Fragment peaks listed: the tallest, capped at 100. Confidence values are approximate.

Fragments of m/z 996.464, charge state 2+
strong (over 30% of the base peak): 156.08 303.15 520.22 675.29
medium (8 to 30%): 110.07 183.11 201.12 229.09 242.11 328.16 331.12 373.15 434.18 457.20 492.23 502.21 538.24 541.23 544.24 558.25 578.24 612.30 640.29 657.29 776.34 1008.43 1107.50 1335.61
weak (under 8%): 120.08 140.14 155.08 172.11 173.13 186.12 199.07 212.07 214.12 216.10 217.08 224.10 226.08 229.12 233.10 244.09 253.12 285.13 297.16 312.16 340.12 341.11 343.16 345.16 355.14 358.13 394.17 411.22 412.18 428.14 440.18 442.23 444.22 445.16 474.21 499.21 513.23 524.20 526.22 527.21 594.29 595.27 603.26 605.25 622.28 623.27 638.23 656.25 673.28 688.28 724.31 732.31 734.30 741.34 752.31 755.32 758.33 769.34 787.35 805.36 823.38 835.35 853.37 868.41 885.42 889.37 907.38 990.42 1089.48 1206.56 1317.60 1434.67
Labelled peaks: {"110.07": "imm H", "120.08": "imm F", "155.08": "int(PG)", "156.08": "y1+", "173.13": "a2+", "183.11": "b2-H2O+", "186.12": "int(NV-CO)", "199.07": "int(SE-H2O)", "201.12": "b2+", "214.12": "int(NV)", "216.10": "int(EN-CO)", "217.08": "int(SE)", "224.10": "int(PGS-H2O)", "226.08": "int(EN-H2O)", "229.09": "int(NN)", "229.12": "int(VE)", "233.10": "int(TM)", "242.11": "int(PGS)", "244.09": "int(EN)", "285.13": "y2-H2O+", "303.15": "y2+", "312.16": "b3-H2O+", "331.12": "int(SEN)", "340.12": "int(ENN-H2O)", "343.16": "int(NVE)", "358.13": "int(ENN)", "373.15": "int(PGSM)", "434.18": "y3+", "442.23": "int(NVEV)", "457.20": "int(ENNV)", "520.22": "int(PGSMF)", "541.23": "b5-NH3+", "558.25": "b5+", "578.24": "y5+", "640.29": "b6-NH3+", "675.29": "y6+", "758.33": "y7-H2O+", "769.34": "b7-NH3+", "776.34": "y7+", "823.38": "y15-NH3++", "868.41": "b8-NH3+", "885.42": "b8+", "889.37": "y8-H2O+", "907.38": "y8+", "990.42": "y9-H2O+", "1008.43": "y9+", "1089.48": "y10-H2O+", "1107.50": "y10+", "1206.56": "y11+", "1317.60": "y12-H2O+", "1335.61": "y12+", "1434.67": "y13+"}
Best candidate: LSENNVEVVTMTPGSMFH (0.99)
Modified residues: none; Monoisotopic mass: 1990.9128 Da; Explained intensity: 70%; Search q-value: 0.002; Observed mass: 1990.913 Da; Specificity: one end was not made by the enzyme

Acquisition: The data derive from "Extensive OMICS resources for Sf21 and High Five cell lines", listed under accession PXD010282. Species listed for the study: Spodoptera frugiperda and Trichoplusia ni. Recorded for this sample: strain: Sf21; material: cells; extract: tryptic peptides, high pH reversed-phase prefractionated; method: MaxQuant Andromeda peak list, HCD FTMS. Protein digestion was performed with trypsin. Fragment peaks have been charge-reduced to 1+ wherever their charge could be determined.